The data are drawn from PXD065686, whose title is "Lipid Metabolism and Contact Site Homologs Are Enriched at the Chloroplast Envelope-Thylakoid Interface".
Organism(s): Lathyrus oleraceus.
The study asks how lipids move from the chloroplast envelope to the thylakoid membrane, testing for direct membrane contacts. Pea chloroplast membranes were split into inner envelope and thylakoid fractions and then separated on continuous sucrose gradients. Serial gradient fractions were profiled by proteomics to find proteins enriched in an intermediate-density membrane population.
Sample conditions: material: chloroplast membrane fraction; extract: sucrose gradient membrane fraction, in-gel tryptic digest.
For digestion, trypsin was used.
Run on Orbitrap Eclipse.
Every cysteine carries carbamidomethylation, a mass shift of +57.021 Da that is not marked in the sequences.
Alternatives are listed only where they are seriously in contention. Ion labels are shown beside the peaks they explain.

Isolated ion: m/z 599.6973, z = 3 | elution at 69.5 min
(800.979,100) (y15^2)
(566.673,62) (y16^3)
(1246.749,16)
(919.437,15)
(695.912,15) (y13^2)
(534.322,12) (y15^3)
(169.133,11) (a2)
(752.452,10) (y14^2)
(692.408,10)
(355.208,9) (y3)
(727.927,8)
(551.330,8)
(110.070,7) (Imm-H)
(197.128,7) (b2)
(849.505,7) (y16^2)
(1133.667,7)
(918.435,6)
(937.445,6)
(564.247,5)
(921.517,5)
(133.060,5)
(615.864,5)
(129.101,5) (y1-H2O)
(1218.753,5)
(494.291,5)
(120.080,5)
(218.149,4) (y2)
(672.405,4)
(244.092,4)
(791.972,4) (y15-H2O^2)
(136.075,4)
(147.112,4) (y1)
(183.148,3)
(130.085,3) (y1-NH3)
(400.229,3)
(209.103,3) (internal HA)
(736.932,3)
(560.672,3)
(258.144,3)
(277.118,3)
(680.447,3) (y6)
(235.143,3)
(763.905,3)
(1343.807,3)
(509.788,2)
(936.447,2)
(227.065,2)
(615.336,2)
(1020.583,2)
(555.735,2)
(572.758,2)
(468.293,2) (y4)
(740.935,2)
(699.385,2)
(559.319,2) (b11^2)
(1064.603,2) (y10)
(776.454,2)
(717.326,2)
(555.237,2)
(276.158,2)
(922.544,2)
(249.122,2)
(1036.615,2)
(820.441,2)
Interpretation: VPPIGLRPATDVLIHAK - 99%
Modifications: none; Elemental formula: C83H141N23O21; Calculated mass: 1796.0672 Da; Precursor mass error: +1.6 ppm; Cleavages seen: 10 of 16; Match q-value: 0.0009; Protein: ATP-dependent Clp protease proteolytic subunit (KIW84_030541, A0A9D5AWC5); Taxon: Pisum sativum; Order taken from the database: G5-R7, P8-D11, V12-L13